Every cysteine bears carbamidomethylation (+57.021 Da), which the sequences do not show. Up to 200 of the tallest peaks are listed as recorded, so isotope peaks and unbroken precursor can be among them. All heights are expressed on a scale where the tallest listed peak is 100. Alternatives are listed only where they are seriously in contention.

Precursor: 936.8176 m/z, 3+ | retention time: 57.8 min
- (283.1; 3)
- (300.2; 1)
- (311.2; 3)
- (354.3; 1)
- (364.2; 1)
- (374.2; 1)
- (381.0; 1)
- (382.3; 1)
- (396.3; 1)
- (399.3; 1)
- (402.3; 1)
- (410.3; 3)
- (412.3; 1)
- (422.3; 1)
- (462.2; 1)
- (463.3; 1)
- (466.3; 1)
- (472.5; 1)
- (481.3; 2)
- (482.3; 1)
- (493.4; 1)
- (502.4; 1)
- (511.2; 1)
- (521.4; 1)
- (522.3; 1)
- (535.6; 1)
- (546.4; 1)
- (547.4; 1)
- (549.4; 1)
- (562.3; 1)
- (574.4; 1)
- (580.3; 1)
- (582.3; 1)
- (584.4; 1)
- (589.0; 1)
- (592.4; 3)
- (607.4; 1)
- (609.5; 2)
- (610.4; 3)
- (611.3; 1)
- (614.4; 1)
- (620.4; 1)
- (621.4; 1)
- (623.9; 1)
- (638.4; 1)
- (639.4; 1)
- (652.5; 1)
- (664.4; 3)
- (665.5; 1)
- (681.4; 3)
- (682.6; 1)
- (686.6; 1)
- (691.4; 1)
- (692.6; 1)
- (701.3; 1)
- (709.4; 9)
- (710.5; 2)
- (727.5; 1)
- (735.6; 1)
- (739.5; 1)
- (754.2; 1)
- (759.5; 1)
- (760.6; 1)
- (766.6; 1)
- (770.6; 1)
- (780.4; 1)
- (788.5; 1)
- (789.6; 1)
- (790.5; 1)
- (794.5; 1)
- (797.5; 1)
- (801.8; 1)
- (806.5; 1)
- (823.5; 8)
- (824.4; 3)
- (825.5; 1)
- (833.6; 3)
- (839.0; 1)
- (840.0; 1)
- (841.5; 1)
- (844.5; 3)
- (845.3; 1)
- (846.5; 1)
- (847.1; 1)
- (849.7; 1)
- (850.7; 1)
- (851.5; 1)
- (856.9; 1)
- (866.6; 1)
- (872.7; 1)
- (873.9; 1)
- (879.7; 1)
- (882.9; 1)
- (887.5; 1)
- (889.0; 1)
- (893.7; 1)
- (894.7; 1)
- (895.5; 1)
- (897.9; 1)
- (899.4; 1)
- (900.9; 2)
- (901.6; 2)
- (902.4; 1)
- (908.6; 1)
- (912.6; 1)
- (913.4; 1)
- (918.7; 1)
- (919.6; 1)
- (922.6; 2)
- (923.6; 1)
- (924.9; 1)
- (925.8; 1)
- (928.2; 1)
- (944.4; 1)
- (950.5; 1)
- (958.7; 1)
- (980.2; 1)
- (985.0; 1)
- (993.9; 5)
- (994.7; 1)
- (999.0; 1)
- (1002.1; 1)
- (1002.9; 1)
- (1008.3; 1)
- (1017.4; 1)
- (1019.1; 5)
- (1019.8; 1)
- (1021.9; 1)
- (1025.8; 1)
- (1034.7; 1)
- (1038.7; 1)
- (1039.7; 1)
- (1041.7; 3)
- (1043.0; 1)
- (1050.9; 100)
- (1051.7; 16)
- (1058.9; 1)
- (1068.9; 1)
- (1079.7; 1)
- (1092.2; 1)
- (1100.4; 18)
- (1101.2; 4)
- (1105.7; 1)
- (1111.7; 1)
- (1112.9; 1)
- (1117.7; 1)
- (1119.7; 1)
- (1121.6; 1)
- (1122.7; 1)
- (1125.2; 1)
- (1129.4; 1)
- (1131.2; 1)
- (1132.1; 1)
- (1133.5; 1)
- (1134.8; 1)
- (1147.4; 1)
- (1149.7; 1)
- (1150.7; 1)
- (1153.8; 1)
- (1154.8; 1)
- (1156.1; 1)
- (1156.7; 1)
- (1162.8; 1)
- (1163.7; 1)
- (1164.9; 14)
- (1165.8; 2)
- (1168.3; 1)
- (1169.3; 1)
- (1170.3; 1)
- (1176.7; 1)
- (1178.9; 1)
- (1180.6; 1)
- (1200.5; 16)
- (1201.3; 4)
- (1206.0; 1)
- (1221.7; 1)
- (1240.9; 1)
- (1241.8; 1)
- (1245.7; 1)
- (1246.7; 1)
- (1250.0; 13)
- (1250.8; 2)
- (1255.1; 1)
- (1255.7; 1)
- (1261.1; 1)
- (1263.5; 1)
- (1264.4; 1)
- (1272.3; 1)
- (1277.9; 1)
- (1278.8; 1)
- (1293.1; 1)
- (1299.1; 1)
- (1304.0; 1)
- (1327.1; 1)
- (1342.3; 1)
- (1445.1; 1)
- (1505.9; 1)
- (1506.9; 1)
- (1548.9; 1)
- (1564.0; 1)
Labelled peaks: 823.5 = y6, 844.5 = y14 2+, 1050.9 = y18 2+, 1100.4 = y19 2+ +V, 1164.9 = y20 2+ +E, 1200.5 = y21 2+ +A, 1250.0 = y22 2+ +V, 833.6 = y22 3+, 311.2 = b2 +YF, 410.3 = b3 +V, 610.4 = b5 +AE, 709.4 = b6 +V, 1041.7 = y18-H2O 2+, 592.4 = b5-H2O, 283.1 = a2, 681.4 = a6, 611.3 = b5 isotope, 710.5 = b6 isotope, 824.4 = y6 isotope
Candidate sequences:
#1 YFVAEVPSDIRVEGPQVVPLQYM(+15.99)R, probability 0.99
Formula: C128H198N32O37S
Error: -0.2 ppm
Explained intensity: 58%
Measured neutral mass: 2807.431 Da
Order taken from the database: Y1-F2, P7-I10, R11-V18, P19-R24

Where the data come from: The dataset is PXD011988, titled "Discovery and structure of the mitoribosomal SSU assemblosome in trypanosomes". Derived from Trypanosoma brucei brucei TREU927. The sample: strain: TREU927; material: affinity-purified mitoribosomal small subunit assembly intermediate. The proteins had been digested by trypsin. Measurements were performed with LTQ Orbitrap Elite as the instrument. Fragment m/z values are accurate only to about 0.5.